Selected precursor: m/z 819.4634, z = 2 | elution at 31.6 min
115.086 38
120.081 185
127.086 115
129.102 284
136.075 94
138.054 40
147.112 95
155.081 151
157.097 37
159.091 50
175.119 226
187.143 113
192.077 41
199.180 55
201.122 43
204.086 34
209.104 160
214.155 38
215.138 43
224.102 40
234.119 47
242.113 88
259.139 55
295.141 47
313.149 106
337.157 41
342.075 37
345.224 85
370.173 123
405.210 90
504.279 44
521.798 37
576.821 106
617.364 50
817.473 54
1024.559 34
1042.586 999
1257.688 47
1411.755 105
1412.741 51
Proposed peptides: {"ILGPSQPQSLIVTER": "99%"}
PTMs: none
Precursor mass error: -1.6 ppm
Backbone bonds with an ion: 8 of 14
Neutral mass: 1636.912 Da
Residues the ladder does not order: G3-P4, S5-Q6, P7-Q8, S9-L10, T13-E14
What each peak is: 127.086: internal GP-CO; 155.081: internal GP; 175.119: y1; 199.180: a2; 201.122: internal SL; 224.102: internal GPS-H2O; 242.113: internal GPS; 295.141: internal PSQ-H2O; 313.149: internal PSQ; 370.173: internal GPSQ; 405.210: y3; 504.279: y4; 521.798: y9 2+; 576.821: y10-H2O 2+; 617.364: y5; 817.473: y7; 1042.586: y9; 1257.688: y11; 1411.755: y13

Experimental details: Sample: Homo sapiens. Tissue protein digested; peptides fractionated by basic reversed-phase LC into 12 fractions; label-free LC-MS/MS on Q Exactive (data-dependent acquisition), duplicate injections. Recorded for this sample: material: lung tissue; clinical group: lung squamous cell carcinoma tumor; method: label-free LC-MS/MS, Q Exactive, basic reversed-phase fractionation; fraction: bRPLC fraction 02. Fragmentation used: HCD.